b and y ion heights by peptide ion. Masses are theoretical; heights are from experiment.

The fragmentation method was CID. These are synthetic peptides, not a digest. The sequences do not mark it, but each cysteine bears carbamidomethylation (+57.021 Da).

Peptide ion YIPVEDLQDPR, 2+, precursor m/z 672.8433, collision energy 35
mz 272.172 intens 10 <y2>
mz 277.155 intens 5 <b2>
mz 372.188 intens 1 <y6^2>
mz 374.207 intens 1 <b3>
mz 387.199 intens 2 <y3>
mz 473.276 intens 1 <b4>
mz 486.243 intens 1 <y8^2>
mz 515.257 intens 1 <y4>
mz 534.770 intens 100 <y9^2>
mz 591.312 intens 1 <y10^2>
mz 602.318 intens 1 <b5>
mz 628.341 intens 2 <y5>
mz 717.345 intens 1 <b6>
mz 743.368 intens 2 <y6>
mz 830.429 intens 1 <b7>
mz 872.411 intens 3 <y7>
mz 958.488 intens 2 <b8>
mz 971.479 intens 1 <y8>
mz 1068.532 intens 20 <y9>
mz 1073.515 intens 4 <b9>
mz 1170.568 intens 1 <b10>

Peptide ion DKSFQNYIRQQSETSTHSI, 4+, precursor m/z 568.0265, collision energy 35
mz 166.084 intens 1 <b3^2>
mz 219.134 intens 2 <y2>
mz 229.124 intens 1 <y4^2>
mz 244.129 intens 2 <b2>
mz 272.640 intens 1 <y5^2>
mz 303.648 intens 3 <b5^2>
mz 323.164 intens 4 <y6^2>
mz 331.161 intens 1 <b3>
mz 356.193 intens 2 <y3>
mz 360.669 intens 4 <b6^2>
mz 384.865 intens 1 <b9^3>
mz 425.209 intens 3 <y11^3>
mz 427.551 intens 2 <b10^3>
mz 431.201 intens 2 <y8^2>
mz 442.201 intens 16 <b7^2>
mz 457.241 intens 6 <y4>
mz 470.237 intens 6 <b11^3>
mz 478.230 intens 3 <b4>
mz 495.230 intens 4 <y9^2>
mz 499.248 intens 15 <b12^3>
mz 517.258 intens 3 <y13^3>
mz 542.262 intens 15 <b13^3>
mz 544.273 intens 14 <y5>
mz 555.273 intens 43 <y14^3>
mz 559.260 intens 100 <y10^2>
mz 575.945 intens 4 <b14^3>
mz 576.793 intens 10 <b9^2>
mz 606.288 intens 4 <b5>
mz 637.310 intens 9 <y11^2>
mz 638.638 intens 4 <b16^3>
mz 640.823 intens 5 <b10^2>
mz 645.320 intens 24 <y6>
mz 675.992 intens 11 <y17^3>
mz 693.852 intens 32 <y12^2>
mz 704.852 intens 11 <b11^2>
mz 713.335 intens 11 <b18^3>
mz 718.691 intens 2 <y18^3>
mz 720.331 intens 11 <b6>
mz 748.368 intens 4 <b12^2>
mz 774.363 intens 5 <y7>
mz 775.384 intens 5 <y13^2>
mz 812.889 intens 14 <b13^2>
mz 832.405 intens 3 <y14^2>
mz 861.395 intens 1 <y8>
mz 863.413 intens 3 <b14^2>
mz 883.394 intens 3 <b7>
mz 896.435 intens 1 <y15^2>
mz 957.453 intens 1 <b16^2>
mz 989.453 intens 1 <y9>
mz 996.479 intens 1 <b8>
mz 1013.485 intens 1 <y17^2>
mz 1077.532 intens 1 <y18^2>
mz 1117.512 intens 1 <y10>
mz 1152.580 intens 1 <b9>
mz 1273.613 intens 1 <y11>
mz 1408.697 intens 1 <b11>

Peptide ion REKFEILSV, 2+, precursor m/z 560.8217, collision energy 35
mz 205.118 intens 17 <y2>
mz 281.161 intens 1 <b4^2>
mz 286.151 intens 6 <b2>
mz 318.202 intens 8 <y3>
mz 345.682 intens 6 <b5^2>
mz 402.224 intens 37 <b6^2>
mz 414.246 intens 14 <b3>
mz 458.766 intens 100 <b7^2>
mz 502.282 intens 36 <b8^2>
mz 560.329 intens 1 <y5>
mz 561.314 intens 1 <b4>
mz 690.357 intens 29 <b5>
mz 707.397 intens 2 <y6>
mz 803.441 intens 63 <b6>
mz 835.492 intens 1 <y7>
mz 916.525 intens 47 <b7>
mz 964.535 intens 1 <y8>
mz 1003.557 intens 1 <b8>

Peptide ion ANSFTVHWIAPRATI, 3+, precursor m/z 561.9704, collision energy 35
mz 186.087 intens 7 <b2>
mz 233.150 intens 1 <y2>
mz 273.119 intens 3 <b3>
mz 279.174 intens 4 <y5^2>
mz 304.187 intens 1 <y3>
mz 314.692 intens 4 <y6^2>
mz 371.235 intens 1 <y7^2>
mz 379.185 intens 1 <b7^2>
mz 420.188 intens 1 <b4>
mz 460.288 intens 1 <y4>
mz 464.274 intens 5 <y8^2>
mz 472.225 intens 1 <b8^2>
mz 521.235 intens 10 <b5>
mz 528.767 intens 8 <b9^2>
mz 532.804 intens 16 <y9^2>
mz 557.341 intens 7 <y5>
mz 564.285 intens 1 <b10^2>
mz 582.338 intens 12 <y10^2>
mz 612.812 intens 1 <b11^2>
mz 620.304 intens 1 <b6>
mz 628.378 intens 26 <y6>
mz 632.862 intens 22 <y11^2>
mz 690.862 intens 1 <b12^2>
mz 706.396 intens 26 <y12^2>
mz 741.462 intens 50 <y7>
mz 749.912 intens 100 <y13^2>
mz 757.363 intens 1 <b7>
mz 776.905 intens 13 <b14^2>
mz 806.933 intens 4 <y14^2>
mz 927.541 intens 3 <y8>
mz 943.442 intens 1 <b8>
mz 1056.526 intens 1 <b9>
mz 1064.600 intens 1 <y9>
mz 1127.563 intens 1 <b10>

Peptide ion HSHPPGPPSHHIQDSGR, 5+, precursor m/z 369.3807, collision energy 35
mz 116.574 intens 1 <y2^2>
mz 121.391 intens 1 <b3^3>
mz 153.741 intens 1 <b4^3>
mz 160.090 intens 1 <y3^2>
mz 175.119 intens 2 <y1>
mz 181.582 intens 5 <b3^2>
mz 186.092 intens 1 <b5^3>
mz 205.100 intens 1 <b6^3>
mz 217.603 intens 1 <y4^2>
mz 225.098 intens 4 <b2>
mz 230.109 intens 1 <b4^2>
mz 232.140 intens 14 <y2>
mz 237.450 intens 1 <b7^3>
mz 269.801 intens 1 <b8^3>
mz 278.635 intens 1 <b5^2>
mz 281.633 intens 2 <y5^2>
mz 298.812 intens 1 <b9^3>
mz 307.146 intens 11 <b6^2>
mz 317.158 intens 3 <y8^3>
mz 319.172 intens 17 <y3>
mz 338.175 intens 11 <y6^2>
mz 344.498 intens 19 <b10^3>
mz 346.169 intens 33 <y9^3>
mz 355.672 intens 23 <b7^2>
mz 362.157 intens 100 <b3>
mz 378.520 intens 2 <y10^3>
mz 390.185 intens 24 <b11^3>
mz 404.198 intens 12 <b8^2>
mz 406.704 intens 5 <y7^2>
mz 410.871 intens 5 <y11^3>
mz 427.879 intens 16 <b12^3>
mz 429.878 intens 3 <y12^3>
mz 434.199 intens 37 <y4>
mz 447.714 intens 2 <b9^2>
mz 459.210 intens 1 <b4>
mz 462.229 intens 20 <y13^3>
mz 470.566 intens 6 <b13^3>
mz 475.234 intens 15 <y8^2>
mz 494.580 intens 11 <y14^3>
mz 508.908 intens 8 <b14^3>
mz 516.244 intens 8 <b10^2>
mz 518.750 intens 8 <y9^2>
mz 537.919 intens 1 <b15^3>
mz 556.263 intens 1 <b5>
mz 562.258 intens 3 <y5>
mz 567.276 intens 3 <y10^2>
mz 569.277 intens 1 <y16^3>
mz 584.773 intens 2 <b11^2>
mz 613.284 intens 1 <b6>
mz 615.802 intens 1 <y11^2>
mz 641.315 intens 1 <b12^2>
mz 644.313 intens 2 <y12^2>
mz 675.342 intens 1 <y6>
mz 692.839 intens 1 <y13^2>
mz 710.337 intens 1 <b7>
mz 806.374 intens 1 <b15^2>
mz 807.390 intens 1 <b8>
mz 812.401 intens 1 <y7>
mz 894.422 intens 1 <b9>
mz 1031.481 intens 1 <b10>

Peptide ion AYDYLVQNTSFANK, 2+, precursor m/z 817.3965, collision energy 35
mz 235.108 intens 1 <b2>
mz 261.156 intens 8 <y2>
mz 332.193 intens 19 <y3>
mz 350.135 intens 13 <b3>
mz 391.196 intens 1 <y7^2>
mz 455.225 intens 1 <y8^2>
mz 479.261 intens 26 <y4>
mz 504.759 intens 1 <y9^2>
mz 513.198 intens 9 <b4>
mz 561.301 intens 2 <y10^2>
mz 566.293 intens 34 <y5>
mz 626.282 intens 46 <b5>
mz 642.833 intens 6 <y11^2>
mz 667.341 intens 21 <y6>
mz 700.346 intens 7 <y12^2>
mz 725.350 intens 75 <b6>
mz 781.384 intens 52 <y7>
mz 781.878 intens 52 <y13^2>
mz 853.409 intens 25 <b7>
mz 909.442 intens 100 <y8>
mz 967.452 intens 12 <b8>
mz 1008.511 intens 86 <y9>
mz 1068.500 intens 20 <b9>
mz 1121.595 intens 27 <y10>
mz 1155.532 intens 13 <b10>
mz 1284.658 intens 20 <y11>
mz 1302.600 intens 12 <b11>
mz 1373.637 intens 15 <b12>
mz 1399.685 intens 5 <y12>
mz 1487.680 intens 10 <b13>